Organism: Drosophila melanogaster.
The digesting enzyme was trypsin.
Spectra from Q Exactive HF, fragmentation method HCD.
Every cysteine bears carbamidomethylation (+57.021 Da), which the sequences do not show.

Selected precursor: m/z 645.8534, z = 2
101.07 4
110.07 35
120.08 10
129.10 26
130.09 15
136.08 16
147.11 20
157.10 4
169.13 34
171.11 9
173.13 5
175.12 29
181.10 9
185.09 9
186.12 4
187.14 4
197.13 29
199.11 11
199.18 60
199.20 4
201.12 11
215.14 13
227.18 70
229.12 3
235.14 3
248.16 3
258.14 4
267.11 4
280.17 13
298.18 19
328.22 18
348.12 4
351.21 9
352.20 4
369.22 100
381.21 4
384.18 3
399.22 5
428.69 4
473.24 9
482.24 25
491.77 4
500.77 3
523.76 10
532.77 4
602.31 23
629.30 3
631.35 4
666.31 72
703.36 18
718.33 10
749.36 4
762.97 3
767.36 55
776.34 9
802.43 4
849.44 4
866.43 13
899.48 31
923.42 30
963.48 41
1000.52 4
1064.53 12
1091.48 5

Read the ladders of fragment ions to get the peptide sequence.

Precursor m/z 645.8534, charge 2+, neutral mass 1289.692 Da.

y fragments, read from the C-terminus, starting with one water and one proton (19.018):
y1 147.11: +128.09 = K
y2 248.16: +101.05 = T
y? 666.31: +418.15 = a gap, left open
y? 767.36: +101.05 = T
y? 866.43: +99.07 = V
y? 963.48: +97.05 = P
y? 1064.53: +101.05 = T
Final y -> MH+: 226.17 = perhaps L/I + L/I

b ladder (N-terminus first), start = proton (1.007):
b2 227.18: +226.17 = perhaps L/I + L/I
b3 328.22: +101.04 = T

What the steps support is <gap 226.17>TPVT<gap 418.15>TK; they leave the rest open.

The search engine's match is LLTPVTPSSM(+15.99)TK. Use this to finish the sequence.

Gap 226.17 -> LL (226.168)
Gap 418.15 -> PSSM(+15.99) (418.152)
Calculated mass 1289.690 Da; observed 1289.692 Da.

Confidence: 99%
Annotation:
129.10: y1-H2O
130.09: y1-NH3
147.11: y1
157.10: internal PS-CO
169.13: internal PV-CO
171.11: internal TP-CO
173.13: internal VT-CO
181.10: internal TP-H2O
185.09: internal PS
187.14: internal LT-CO
197.13: internal PV
199.11: internal TP
199.18: a2
201.12: internal VT
215.14: internal LT
227.18: b2
248.16: y2
280.17: internal TPV-H2O
298.18: internal TPV
328.22: b3
384.18: y7++
399.22: internal TPVT
473.24: y9-H2O++
482.24: y9++
500.77: y10-CH4SO++
523.76: y10-H2O++
532.77: y10++
602.31: y6-CH4SO
666.31: y6
703.36: y7-CH4SO
767.36: y7
802.43: y8-CH4SO
866.43: y8
899.48: y9-CH4SO
963.48: y9
1000.52: y10-CH4SO
1064.53: y10